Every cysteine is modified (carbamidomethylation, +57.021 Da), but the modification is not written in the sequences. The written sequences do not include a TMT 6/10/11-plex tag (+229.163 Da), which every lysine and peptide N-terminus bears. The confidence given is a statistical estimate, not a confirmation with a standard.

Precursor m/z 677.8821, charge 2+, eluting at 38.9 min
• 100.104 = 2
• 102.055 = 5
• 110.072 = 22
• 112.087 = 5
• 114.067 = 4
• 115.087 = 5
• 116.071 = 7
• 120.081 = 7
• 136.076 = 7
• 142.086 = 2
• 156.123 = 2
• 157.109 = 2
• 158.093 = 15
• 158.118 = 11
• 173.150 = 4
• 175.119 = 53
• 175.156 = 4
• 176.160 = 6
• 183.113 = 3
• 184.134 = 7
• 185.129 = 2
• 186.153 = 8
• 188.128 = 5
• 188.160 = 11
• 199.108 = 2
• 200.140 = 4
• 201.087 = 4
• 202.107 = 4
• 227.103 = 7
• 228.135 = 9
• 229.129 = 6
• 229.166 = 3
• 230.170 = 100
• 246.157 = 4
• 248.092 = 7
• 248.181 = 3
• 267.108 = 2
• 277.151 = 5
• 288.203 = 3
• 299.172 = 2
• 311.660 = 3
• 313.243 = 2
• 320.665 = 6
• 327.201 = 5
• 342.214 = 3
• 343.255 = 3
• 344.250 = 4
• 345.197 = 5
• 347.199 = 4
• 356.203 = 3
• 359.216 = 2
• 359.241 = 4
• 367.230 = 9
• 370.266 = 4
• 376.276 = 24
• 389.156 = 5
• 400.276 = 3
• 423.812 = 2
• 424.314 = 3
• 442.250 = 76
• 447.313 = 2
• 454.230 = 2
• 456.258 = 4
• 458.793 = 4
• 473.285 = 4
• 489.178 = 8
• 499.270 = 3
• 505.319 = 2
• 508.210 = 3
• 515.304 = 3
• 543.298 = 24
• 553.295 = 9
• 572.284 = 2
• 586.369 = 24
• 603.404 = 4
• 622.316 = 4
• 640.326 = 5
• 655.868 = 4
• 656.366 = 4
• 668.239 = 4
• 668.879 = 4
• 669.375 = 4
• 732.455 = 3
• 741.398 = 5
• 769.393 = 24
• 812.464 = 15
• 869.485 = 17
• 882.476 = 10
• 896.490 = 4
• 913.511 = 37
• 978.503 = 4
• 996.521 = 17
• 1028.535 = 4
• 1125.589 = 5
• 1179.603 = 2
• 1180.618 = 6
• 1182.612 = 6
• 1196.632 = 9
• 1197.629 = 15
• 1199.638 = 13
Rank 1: PDTPEINLAR, near certain
Chemical formula: C56[13C]4H100N15[15N]O19; Monoisotopic mass: 1353.7455 Da; Precursor error: +3.0 ppm; Share of listed intensity explained: 57%; Bonds covered: 8 of 9; From protein: Nebulin (Neb, A0A571BF58); Location: 4677-4686; Taxon: Mus musculus; Observed mass: 1353.750 Da; Order not fixed by the main ion series: P4-E5
What each peak is:
* 102.055 = Imm-E
* 112.087 = Imm-R-NH3
* 157.109 = y1-H2O
* 158.093 = y1-NH3
* 175.119 = y1
* 185.129 = int(LA)
* 199.108 = int(TP)
* 200.140 = int(IN-CO)
* 227.103 = int(PE)
* 228.135 = int(IN)
* 229.129 = y2-NH3
* 230.170 = intact tag
* 246.157 = y2
* 299.172 = int(NLA)
* 342.214 = y3-NH3
* 359.241 = y3
* 442.250 = b2
* 454.230 = int(PEIN)
* 456.258 = y4-NH3
* 473.285 = y4
* 515.304 = a3
* 543.298 = b3
* 586.369 = y5
* 668.879 = p-H2O 2+
* 669.375 = p-H2O 2+ isotope
* 741.398 = a5
* 769.393 = b5
* 812.464 = y7
* 882.476 = b6
* 896.490 = y8-NH3
* 913.511 = y8
* 978.503 = b7-H2O
* 996.521 = b7
* 1028.535 = y9

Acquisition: Taxon: Mus musculus. Conditions of this sample: strain: C57BL/6 background; material: tibialis anterior muscle; health: mixed: healthy and Duchenne muscular dystrophy models; time: 80 weeks of age; multiplexed genotypes: wild type, mdx, mdx52 (3 mice each); fraction: IEF fraction 33. The protease used was trypsin. Fragmentation: HCD; instrument: Q Exactive.